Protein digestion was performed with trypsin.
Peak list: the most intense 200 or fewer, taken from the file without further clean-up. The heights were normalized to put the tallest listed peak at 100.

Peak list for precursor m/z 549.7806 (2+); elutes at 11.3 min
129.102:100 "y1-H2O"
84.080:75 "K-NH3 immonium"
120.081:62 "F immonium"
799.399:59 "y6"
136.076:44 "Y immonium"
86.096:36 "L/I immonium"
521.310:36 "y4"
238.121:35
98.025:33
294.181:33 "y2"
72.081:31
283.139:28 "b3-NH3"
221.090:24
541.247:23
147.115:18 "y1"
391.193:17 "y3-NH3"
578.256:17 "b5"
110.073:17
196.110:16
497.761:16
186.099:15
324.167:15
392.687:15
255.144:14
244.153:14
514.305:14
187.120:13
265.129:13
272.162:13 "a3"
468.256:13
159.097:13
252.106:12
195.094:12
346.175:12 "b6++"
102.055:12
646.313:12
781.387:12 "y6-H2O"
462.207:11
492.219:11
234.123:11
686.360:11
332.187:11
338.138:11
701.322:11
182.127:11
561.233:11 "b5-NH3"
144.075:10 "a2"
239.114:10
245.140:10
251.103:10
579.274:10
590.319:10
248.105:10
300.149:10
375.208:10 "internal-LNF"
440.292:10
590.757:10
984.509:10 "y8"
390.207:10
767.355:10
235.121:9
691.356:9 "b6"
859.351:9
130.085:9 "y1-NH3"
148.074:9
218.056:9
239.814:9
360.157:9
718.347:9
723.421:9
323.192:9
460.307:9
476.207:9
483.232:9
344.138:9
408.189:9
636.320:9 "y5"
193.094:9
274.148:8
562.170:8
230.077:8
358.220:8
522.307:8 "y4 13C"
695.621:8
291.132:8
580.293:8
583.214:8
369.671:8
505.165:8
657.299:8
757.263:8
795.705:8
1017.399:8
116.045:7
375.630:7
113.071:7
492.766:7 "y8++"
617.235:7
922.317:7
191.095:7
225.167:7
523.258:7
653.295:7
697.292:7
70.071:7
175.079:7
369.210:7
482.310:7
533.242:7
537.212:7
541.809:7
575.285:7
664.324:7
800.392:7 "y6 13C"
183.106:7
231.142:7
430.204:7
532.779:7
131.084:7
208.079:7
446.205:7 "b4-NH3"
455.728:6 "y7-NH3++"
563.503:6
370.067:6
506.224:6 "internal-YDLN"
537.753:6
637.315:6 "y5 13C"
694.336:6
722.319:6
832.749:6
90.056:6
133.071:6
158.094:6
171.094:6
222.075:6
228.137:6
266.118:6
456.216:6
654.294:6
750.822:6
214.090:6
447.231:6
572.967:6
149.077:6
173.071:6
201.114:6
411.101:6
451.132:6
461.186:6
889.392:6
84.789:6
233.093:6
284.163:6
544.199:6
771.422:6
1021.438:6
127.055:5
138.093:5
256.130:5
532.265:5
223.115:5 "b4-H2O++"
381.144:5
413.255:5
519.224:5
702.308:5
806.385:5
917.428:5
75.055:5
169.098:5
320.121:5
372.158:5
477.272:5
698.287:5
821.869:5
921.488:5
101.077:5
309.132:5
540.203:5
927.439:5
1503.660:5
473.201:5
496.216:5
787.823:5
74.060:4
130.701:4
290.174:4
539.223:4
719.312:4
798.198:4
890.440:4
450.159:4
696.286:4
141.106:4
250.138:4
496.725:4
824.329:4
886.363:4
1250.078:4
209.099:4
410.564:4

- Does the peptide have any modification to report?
  None.

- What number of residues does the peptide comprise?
  9 residues.

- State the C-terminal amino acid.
  Lysine (K)

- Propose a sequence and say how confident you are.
  NGKYDLNFK
Match confidence: 99%